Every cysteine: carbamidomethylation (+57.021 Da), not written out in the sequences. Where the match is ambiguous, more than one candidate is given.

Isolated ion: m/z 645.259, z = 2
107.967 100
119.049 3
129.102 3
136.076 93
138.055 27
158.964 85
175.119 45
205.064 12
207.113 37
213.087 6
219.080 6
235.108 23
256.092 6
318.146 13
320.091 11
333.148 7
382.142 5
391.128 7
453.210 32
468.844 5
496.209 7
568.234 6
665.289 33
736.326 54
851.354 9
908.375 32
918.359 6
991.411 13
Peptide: YSMGDAPDYDR, 65%; YAM(ox)GDAPDYDR, 25%
Measured neutral mass: 1288.503 Da
Fragment annotation (first sequence): 136.076 Imm-Y, 736.326 y(6), 175.119 y(1), 665.289 y(5), 453.210 y(3), 908.375 y(8), 851.354 y(7), 391.128 SMGD internal, 333.148 y(5)++, 219.080 SM internal, 568.234 y(4), 213.087 PD internal, 382.142 b(3)

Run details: Sample source (organism): Rattus norvegicus. Sample details: method: nanoLC-MS/MS, data-dependent acquisition, label-free. Digestion enzyme: trypsin.